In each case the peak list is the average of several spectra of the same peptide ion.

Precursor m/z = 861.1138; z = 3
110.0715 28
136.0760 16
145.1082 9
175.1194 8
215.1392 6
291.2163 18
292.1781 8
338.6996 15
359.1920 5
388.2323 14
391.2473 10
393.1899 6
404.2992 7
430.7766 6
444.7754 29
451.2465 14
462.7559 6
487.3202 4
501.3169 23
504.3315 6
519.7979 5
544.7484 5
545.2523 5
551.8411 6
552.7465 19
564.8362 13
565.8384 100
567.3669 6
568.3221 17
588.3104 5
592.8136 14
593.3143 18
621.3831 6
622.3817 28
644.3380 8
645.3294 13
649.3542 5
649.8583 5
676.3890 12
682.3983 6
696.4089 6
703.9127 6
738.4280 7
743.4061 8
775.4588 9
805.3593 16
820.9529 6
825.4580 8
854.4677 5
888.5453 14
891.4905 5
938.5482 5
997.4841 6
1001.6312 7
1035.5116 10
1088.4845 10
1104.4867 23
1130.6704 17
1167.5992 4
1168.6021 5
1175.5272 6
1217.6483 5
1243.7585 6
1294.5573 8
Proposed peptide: (+144.10)-SGK(+144.10)DVLIEIYAPW(+15.99)C(+57.02)GHC(+57.02)K(+144.10) (99%)
Modified residues: an iTRAQ 4-plex tag on the N-terminus, an iTRAQ 4-plex tag on K3, oxidation on W13, carbamidomethylation on C14, carbamidomethylation on C17 and an iTRAQ 4-plex tag on K18
Monoisotopic mass: 2580.3194 Da
Bonds covered: 13 of 17
Residues whose order the peaks leave open: S1-D4, P12-W13
Assigned peaks:
110.07  imm(H)
136.08  imm(Y)
145.11  intact tag
291.22  y1
338.70  b4(2+)
388.23  b5(2+)
444.78  b6(2+)
451.25  y2
501.32  b7(2+)
552.75  y7(2+)
565.84  b8(2+)
588.31  y3
622.38  b9(2+)
645.33  y4
676.39  b4
703.91  b10(2+)
775.46  b5
805.36  y5
888.55  b6
1001.63  b7
1104.49  y7
1130.67  b8
1175.53  y8
1243.76  b9

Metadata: organism=Plasmodium falciparum. Ion dissociation was performed by HCD.